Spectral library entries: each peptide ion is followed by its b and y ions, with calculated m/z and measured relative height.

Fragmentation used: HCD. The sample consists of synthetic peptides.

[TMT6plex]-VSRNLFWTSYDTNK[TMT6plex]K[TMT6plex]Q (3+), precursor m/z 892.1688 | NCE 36
[147.076, 9] y1
[329.239, 21] b1
[343.711, 4] b4^2
[416.271, 4] b2
[431.300, 9] y3^2
[473.787, 6] b6^2
[488.321, 11] y4^2
[504.334, 18] y2
[538.845, 100] y5^2
[566.827, 10] b7^2
[572.372, 12] b3
[596.359, 11] y6^2
[617.351, 11] b8^2
[660.867, 9] b9^2
[677.890, 8] y7^2
[686.415, 6] b4
[721.406, 12] y8^2
[771.930, 8] y9^2
[799.912, 26] b11^2
[864.970, 8] y10^2
[946.567, 8] b6
[1052.067, 8] y13^2
[1076.683, 11] y5
[1086.086, 10] b14^2
[1132.646, 7] b7
[1191.710, 7] y6
[1233.694, 7] b8
[1441.805, 6] y8
[1598.816, 27] b11

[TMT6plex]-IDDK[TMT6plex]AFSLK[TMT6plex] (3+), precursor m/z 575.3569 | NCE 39
[343.254, 18] b1
[376.276, 22] y1
[458.281, 31] b2
[465.787, 10] b4^2
[489.360, 8] y2
[501.305, 16] b5^2
[573.308, 50] b3
[574.839, 21] b6^2
[576.392, 100] y3
[618.355, 15] b7^2
[633.895, 34] y7^2
[674.897, 6] b8^2
[691.408, 22] y8^2
[723.460, 14] y4
[794.497, 11] y5
[1001.603, 1] b5

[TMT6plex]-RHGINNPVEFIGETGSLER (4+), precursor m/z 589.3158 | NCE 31
[175.119, 7] y1
[304.162, 3] y2
[307.845, 1] b6^3
[331.677, 3] y6^2
[340.196, 2] b7^3
[373.219, 4] b8^3
[417.246, 4] y3
[461.264, 39] b6^2
[504.278, 7] y4
[509.791, 5] b7^2
[559.325, 18] b8^2
[561.299, 26] y5
[598.655, 1] b14^3
[623.846, 100] b9^2
[662.347, 23] y6
[697.381, 84] b10^2
[753.923, 13] b11^2
[774.389, 1] y14^2
[782.433, 14] b12^2
[791.389, 9] y7
[831.410, 6] y15^2
[846.955, 9] b13^2
[848.411, 54] y8
[921.522, 1] b6
[961.495, 5] y9
[1090.568, 1] b18^2
[1108.563, 2] y10
[1237.606, 4] y11
[1246.685, 1] b9

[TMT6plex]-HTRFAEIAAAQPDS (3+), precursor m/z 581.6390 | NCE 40
[106.050, 3] y1
[221.077, 8] y2
[312.693, 2] b3^2
[318.130, 49] y3
[367.229, 3] b1
[386.227, 1] b4^2
[421.745, 3] b5^2
[486.267, 52] b6^2
[542.809, 43] b7^2
[578.327, 100] b8^2
[613.846, 80] b9^2
[624.378, 1] b3
[649.364, 23] b10^2
[713.394, 8] b11^2
[971.526, 7] b6
[1084.610, 2] b7
[1155.647, 4] b8
[1226.684, 3] b9
[1297.721, 3] b10

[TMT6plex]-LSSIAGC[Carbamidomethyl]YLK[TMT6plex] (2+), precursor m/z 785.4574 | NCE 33
[343.254, 85] b1
[376.276, 100] y1
[430.286, 43] b2
[489.360, 33] y2
[517.318, 63] b3
[630.402, 62] b4
[652.423, 24] y3
[701.440, 55] b5
[758.461, 15] b6
[812.454, 18] y4
[869.475, 71] y5
[918.492, 25] b7
[940.512, 71] y6
[1053.596, 24] y7
[1081.555, 27] b8
[1140.628, 23] y8
[1194.639, 27] b9
[1227.661, 66] y9

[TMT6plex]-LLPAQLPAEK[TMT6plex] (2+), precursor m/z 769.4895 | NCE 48
[343.254, 100] b1
[376.276, 21] y1
[456.338, 35] b2
[505.318, 10] y2
[553.391, 2] b3
[576.355, 6] y3
[624.428, 6] b4
[673.408, 31] y4
[752.487, 6] b5
[786.492, 3] y5

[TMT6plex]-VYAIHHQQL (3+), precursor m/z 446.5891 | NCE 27
[132.102, 35] y1
[260.160, 7] y2
[329.239, 21] b1
[331.672, 3] y5^2
[388.219, 27] y3
[407.245, 18] b5^2
[475.774, 66] b6^2
[492.302, 41] b2
[525.278, 7] y4
[539.803, 100] b7^2
[563.339, 98] b3
[603.833, 51] b8^2
[662.337, 13] y5
[676.423, 36] b4
[775.421, 2] y6
[813.482, 48] b5
[950.541, 1] b6